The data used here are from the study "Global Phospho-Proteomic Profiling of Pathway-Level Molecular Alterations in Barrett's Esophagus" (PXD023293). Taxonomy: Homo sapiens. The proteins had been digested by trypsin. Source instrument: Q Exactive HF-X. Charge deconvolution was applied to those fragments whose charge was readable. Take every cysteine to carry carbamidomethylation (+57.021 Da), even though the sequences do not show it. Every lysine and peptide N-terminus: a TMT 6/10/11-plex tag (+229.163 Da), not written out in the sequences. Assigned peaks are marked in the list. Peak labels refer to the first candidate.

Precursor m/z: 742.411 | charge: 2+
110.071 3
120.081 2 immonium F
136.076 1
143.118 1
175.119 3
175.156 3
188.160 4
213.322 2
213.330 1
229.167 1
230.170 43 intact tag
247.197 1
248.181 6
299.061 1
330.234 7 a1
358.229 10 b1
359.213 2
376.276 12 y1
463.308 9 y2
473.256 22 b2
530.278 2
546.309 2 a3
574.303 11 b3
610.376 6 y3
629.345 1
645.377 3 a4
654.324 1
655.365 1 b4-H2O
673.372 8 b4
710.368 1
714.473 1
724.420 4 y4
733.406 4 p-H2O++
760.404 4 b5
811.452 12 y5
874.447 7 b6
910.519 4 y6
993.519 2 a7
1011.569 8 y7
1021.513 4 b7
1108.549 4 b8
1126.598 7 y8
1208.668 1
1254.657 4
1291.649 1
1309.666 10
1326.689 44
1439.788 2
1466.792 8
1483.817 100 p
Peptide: QDTVSNFSK, secure
Chemical formula: C59[13C]8H108N14[15N]2O21
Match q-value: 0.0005
From protein: Carnitine O-acetyltransferase (CRAT, P43155)
Residues: 187-195
Organism: Homo sapiens
Precursor neutral mass: 1482.807 Da
Residues the ladder does not order: none